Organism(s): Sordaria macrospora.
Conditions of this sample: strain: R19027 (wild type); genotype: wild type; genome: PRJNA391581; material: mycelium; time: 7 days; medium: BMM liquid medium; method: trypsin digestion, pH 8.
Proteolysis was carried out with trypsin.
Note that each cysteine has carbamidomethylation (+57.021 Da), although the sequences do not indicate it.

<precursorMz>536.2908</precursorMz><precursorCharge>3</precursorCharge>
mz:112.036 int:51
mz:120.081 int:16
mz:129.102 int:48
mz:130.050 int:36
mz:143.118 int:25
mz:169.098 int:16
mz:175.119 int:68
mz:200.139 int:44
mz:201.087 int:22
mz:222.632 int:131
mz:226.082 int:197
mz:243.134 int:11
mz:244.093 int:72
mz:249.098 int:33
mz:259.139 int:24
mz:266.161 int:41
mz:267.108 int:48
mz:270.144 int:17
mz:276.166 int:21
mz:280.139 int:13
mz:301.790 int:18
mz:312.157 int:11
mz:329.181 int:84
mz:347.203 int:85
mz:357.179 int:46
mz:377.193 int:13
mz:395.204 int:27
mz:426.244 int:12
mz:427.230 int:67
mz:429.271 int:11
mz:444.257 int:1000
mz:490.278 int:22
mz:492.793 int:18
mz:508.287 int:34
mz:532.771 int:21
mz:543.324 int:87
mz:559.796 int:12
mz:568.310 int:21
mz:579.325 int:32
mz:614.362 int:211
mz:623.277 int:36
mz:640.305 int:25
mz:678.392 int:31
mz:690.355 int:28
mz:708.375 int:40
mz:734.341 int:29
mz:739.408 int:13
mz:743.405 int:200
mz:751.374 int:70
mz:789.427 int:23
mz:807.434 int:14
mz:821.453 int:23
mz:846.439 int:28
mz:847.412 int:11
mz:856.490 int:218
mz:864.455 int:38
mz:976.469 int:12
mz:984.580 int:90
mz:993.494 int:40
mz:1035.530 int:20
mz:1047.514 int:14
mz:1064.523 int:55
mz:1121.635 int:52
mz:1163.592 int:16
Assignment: (ac)-SNIEHKLEAVPATR 0.99
Molecular formula: C69H115N21O23
Theoretical neutral mass: 1605.8475 Da
Matched intensity: 86%
Cleavages seen: 13 of 13
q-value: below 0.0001
Protein match: allantoicase (SMACR_02497, A0A8S8ZGK0)
Protein positions: 2-15
Taxon: Sordaria macrospora
Neutral mass: 1605.851 Da
Order not fixed by the main ion series: none
Ions assigned:
130.050 b1
169.098 internal PA
175.119 y1
201.087 internal EA
222.632 y4^2+
226.082 b2-18
243.134 internal IE
244.093 b2
249.098 internal EH-18
259.139 y2-17
266.161 internal HK
267.108 internal EH
270.144 internal PAT
276.166 y2
329.181 a3
347.203 y3
357.179 b3
377.193 internal EHK-18
395.204 internal EHK
426.244 y4-18
427.230 y4-17
444.257 y4
492.793 y9^2+
508.287 internal IEHK
532.771 b9^2+
543.324 y5
614.362 y6
623.277 b5
734.341 b6-17
739.408 y13^2+
743.405 y7
751.374 b6
846.439 b7-18
856.490 y8
864.455 b7
976.469 b8-17
984.580 y9
993.494 b8
1047.514 b9-17
1064.523 b9
1121.635 y10
1163.592 b10